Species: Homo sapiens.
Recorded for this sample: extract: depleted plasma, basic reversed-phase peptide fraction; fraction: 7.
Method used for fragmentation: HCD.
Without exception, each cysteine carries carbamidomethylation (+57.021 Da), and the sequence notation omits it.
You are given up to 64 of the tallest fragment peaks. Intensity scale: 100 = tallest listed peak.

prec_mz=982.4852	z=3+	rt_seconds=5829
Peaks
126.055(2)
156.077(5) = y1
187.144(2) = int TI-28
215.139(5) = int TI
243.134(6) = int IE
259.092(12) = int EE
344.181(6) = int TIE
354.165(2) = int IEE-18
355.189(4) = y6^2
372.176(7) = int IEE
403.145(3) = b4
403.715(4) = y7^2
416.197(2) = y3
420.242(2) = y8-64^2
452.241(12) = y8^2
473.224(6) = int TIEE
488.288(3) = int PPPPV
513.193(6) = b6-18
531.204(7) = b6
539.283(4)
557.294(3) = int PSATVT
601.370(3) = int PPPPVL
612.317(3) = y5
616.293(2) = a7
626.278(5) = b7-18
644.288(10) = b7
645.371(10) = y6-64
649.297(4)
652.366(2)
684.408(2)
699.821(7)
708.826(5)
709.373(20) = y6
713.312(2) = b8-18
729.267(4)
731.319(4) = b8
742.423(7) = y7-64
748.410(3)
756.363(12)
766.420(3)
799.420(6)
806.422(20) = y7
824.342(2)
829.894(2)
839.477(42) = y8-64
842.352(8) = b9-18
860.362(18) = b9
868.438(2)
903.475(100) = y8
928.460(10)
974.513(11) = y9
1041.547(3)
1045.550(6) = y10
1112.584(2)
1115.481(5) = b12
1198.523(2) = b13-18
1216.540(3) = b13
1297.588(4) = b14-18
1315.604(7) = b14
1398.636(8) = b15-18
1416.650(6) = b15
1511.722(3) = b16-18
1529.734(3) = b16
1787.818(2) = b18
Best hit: TDGEGALSEPSATVTIEELAAPPPPVLM[+15.9949]H (99%)
Elemental formula: C128H205N31O46S
Share of listed intensity explained: 84%
Residues whose order the peaks leave open: T1-E4, G5-A6, P10-A12, P25-V26, L27-M28